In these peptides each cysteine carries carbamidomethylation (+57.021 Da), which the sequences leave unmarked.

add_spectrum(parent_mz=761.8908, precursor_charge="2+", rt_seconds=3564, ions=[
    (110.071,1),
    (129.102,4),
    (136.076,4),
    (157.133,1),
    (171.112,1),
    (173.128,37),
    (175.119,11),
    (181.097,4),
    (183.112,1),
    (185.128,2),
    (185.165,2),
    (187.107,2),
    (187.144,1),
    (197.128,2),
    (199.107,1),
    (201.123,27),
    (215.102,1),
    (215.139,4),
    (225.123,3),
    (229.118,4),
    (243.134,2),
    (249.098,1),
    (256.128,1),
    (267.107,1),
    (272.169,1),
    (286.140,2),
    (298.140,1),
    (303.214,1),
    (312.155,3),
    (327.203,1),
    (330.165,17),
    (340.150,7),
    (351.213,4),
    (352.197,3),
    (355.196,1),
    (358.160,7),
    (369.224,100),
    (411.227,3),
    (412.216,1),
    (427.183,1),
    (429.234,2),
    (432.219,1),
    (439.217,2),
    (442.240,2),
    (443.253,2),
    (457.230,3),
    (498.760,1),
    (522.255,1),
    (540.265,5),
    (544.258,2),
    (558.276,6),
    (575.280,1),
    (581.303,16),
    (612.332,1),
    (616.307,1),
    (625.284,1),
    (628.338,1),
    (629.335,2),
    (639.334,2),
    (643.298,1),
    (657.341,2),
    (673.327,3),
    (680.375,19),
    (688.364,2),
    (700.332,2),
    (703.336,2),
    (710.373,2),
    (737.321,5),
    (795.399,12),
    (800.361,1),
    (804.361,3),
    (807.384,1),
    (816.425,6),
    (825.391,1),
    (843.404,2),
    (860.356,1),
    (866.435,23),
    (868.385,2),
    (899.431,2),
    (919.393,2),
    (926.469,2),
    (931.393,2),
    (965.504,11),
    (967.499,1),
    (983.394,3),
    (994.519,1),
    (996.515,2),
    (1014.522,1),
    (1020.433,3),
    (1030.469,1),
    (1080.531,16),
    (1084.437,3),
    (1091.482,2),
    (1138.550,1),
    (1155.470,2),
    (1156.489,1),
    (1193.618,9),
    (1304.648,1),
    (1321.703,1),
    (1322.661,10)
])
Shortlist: {"TVELDVADVPDPPR": "99%"}
Calculated mass: 1521.7675 Da; Cleavages seen: 11 of 13; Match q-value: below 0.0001; Organism: Mus musculus
What each peak is:
171.112 → internal VA
173.128 → a2
175.119 → y1
183.112 → b2-18
187.107 → internal DV-28
197.128 → internal VP
201.123 → b2
215.102 → internal DV
215.139 → internal EL-28
225.123 → internal EL-18
229.118 → internal VE
243.134 → internal EL
272.169 → y2
286.140 → internal DVA
312.155 → b3-18
330.165 → b3
340.150 → internal ELD-18
351.213 → y3-18
352.197 → y3-17
358.160 → internal ELD
369.224 → y3
427.183 → internal DVPD
443.253 → b4
457.230 → internal VELD
540.265 → b5-18
558.276 → b5
581.303 → y5
639.334 → b6-18
657.341 → b6
680.375 → y6
710.373 → b7-18
795.399 → y7
825.391 → b8-18
843.404 → b8
866.435 → y8
965.504 → y9
1080.531 → y10
1193.618 → y11
1304.648 → y12-18
1322.661 → y12
Another precursor seems to contribute: IPSAVGYQPTLATDMGTM[+15.9949]QER (3+), giving y3 432.219, b7 688.364, y6 737.321, b8 816.425, y8 983.394, b10 1014.522, y9 1084.437, y10 1155.470

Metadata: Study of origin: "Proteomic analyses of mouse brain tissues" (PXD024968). The biological source of the sample is Mus musculus. Cleavage enzyme: trypsin. Instrument: Q Exactive HF, HCD.